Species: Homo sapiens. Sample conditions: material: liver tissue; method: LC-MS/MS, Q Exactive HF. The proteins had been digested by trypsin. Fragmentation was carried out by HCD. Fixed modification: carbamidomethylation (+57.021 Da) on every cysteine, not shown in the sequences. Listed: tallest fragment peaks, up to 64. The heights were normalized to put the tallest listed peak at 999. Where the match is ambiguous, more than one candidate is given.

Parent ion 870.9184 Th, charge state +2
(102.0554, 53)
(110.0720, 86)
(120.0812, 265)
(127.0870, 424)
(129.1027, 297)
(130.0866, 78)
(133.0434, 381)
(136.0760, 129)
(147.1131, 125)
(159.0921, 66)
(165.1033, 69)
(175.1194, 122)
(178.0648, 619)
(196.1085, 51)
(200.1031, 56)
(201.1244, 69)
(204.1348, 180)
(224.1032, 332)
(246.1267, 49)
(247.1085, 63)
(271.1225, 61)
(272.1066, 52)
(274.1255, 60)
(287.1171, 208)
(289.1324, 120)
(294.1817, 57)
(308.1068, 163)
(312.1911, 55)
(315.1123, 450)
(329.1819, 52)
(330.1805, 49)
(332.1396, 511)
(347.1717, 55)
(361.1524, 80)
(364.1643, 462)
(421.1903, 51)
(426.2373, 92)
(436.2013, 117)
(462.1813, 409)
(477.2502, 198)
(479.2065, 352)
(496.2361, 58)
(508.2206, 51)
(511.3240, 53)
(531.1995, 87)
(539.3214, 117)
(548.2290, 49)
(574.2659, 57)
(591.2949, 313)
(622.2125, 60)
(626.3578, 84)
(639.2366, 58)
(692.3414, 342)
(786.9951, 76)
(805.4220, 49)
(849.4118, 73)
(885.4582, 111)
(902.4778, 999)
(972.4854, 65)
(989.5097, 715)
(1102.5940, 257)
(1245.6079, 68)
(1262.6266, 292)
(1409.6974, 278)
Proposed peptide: (+43.01)-CKFCLSPLTNLCGK
Conf.: firm, 99%
Runners-up: nothing close
Chemical formula: C73H121N21O22S3 | Calculated mass: 1739.8157 Da | Precursor mass error: +3.7 ppm | Share of listed intensity explained: 72% | Protein: All-trans-retinol dehydrogenase [NAD(+)] ADH4 (ADH4, P08319) | Taxon: Homo sapiens | Neutral mass: 1739.822 Da | Residues the ladder does not order: C1-K2
Fragment matches:
(102.0554, 53) <?>
(110.0720, 86) <?>
(120.0812, 265) <F immonium>
(127.0870, 424) <?>
(129.1027, 297) <y_1-H2O>
(130.0866, 78) <y_1-NH3>
(133.0434, 381) <C(cam) immonium>
(136.0760, 129) <?>
(147.1131, 125) <y_1>
(159.0921, 66) <?>
(165.1033, 69) <?>
(175.1194, 122) <?>
(178.0648, 619) <?>
(196.1085, 51) <?>
(200.1031, 56) <?>
(201.1244, 69) <int LS>
(204.1348, 180) <y_2>
(224.1032, 332) <?>
(246.1267, 49) <?>
(247.1085, 63) <?>
(271.1225, 61) <?>
(272.1066, 52) <?>
(274.1255, 60) <?>
(287.1171, 208) <?>
(289.1324, 120) <?>
(294.1817, 57) <int PLT-H2O>
(308.1068, 163) <int FC>
(312.1911, 55) <int PLT>
(315.1123, 450) <b_2-NH3>
(329.1819, 52) <int LTN>
(330.1805, 49) <?>
(332.1396, 511) <b_2>
(347.1717, 55) <?>
(361.1524, 80) <int CLS>
(364.1643, 462) <y_3>
(421.1903, 51) <int FCL>
(426.2373, 92) <int PLTN>
(436.2013, 117) <int KFC>
(462.1813, 409) <b_3-NH3>
(477.2502, 198) <y_4>
(479.2065, 352) <b_3>
(496.2361, 58) <?>
(508.2206, 51) <int FCLS>
(511.3240, 53) <?>
(531.1995, 87) <?>
(539.3214, 117) <int PLTNL>
(548.2290, 49) <?>
(574.2659, 57) <y_5-NH3>
(591.2949, 313) <y_5>
(622.2125, 60) <b_4-NH3>
(626.3578, 84) <?>
(639.2366, 58) <b_4>
(692.3414, 342) <y_6>
(786.9951, 76) <?>
(805.4220, 49) <y_7>
(849.4118, 73) <?>
(885.4582, 111) <y_8-NH3>
(902.4778, 999) <y_8>
(972.4854, 65) <y_9-NH3>
(989.5097, 715) <y_9>
(1102.5940, 257) <y_10>
(1245.6079, 68) <y_11-NH3>
(1262.6266, 292) <y_11>
(1409.6974, 278) <y_12>